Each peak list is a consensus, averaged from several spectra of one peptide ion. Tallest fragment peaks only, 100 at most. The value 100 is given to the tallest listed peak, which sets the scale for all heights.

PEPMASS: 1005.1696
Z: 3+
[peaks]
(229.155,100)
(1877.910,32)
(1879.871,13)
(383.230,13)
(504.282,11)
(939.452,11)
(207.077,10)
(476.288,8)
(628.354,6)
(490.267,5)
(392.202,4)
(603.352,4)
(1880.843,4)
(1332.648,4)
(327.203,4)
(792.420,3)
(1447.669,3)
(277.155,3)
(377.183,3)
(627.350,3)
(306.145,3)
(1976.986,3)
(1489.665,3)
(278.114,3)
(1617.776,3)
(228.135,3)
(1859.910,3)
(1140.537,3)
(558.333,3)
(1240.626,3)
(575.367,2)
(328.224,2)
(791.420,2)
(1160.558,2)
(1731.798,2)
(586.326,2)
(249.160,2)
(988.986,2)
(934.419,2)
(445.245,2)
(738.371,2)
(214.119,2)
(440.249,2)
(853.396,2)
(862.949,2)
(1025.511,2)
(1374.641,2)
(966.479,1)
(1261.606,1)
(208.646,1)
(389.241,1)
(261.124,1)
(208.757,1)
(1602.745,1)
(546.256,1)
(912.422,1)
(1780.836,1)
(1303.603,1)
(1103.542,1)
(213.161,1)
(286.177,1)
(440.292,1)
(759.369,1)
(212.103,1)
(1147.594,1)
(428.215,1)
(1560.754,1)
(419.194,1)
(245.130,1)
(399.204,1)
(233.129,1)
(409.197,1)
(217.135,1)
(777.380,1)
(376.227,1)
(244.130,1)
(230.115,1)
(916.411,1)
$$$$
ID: NFSGKLYNIVPYGIDATGHIDYADLEK
Estimated confidence: confident
Modified residues: none
Formula: C138H205N33O43
Calculated mass: 3012.4869 Da
Intensity explained: 29%
Bond coverage: 15 of 26
From protein: Serine hydroxymethyltransferase (glyA, P0A825)
Marked peaks:
y3 +LEK: 389.241
y6 +YAD: 738.371
y7 +D: 853.396
y8 +I: 966.479
y9 +H: 1103.542
y10 +G: 1160.558
y11 +T: 1261.606
y12 +A: 1332.648
y13 +D: 1447.669
y14 +I: 1560.754
y15 +G: 1617.776
y16 +Y: 1780.836
y17 +P: 1877.910
y17++: 939.452
y18 +V: 1976.986
y18++: 988.986
y22++: 1240.626
y17-H2O: 1859.910
internal ATG-H2O: 212.103
internal ATG: 230.115
internal NIV: 327.203
internal YNIV: 490.267
internal LYNI: 504.282
internal PYGID: 546.256

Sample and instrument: Organism of origin: Escherichia coli. Fragmented by HCD.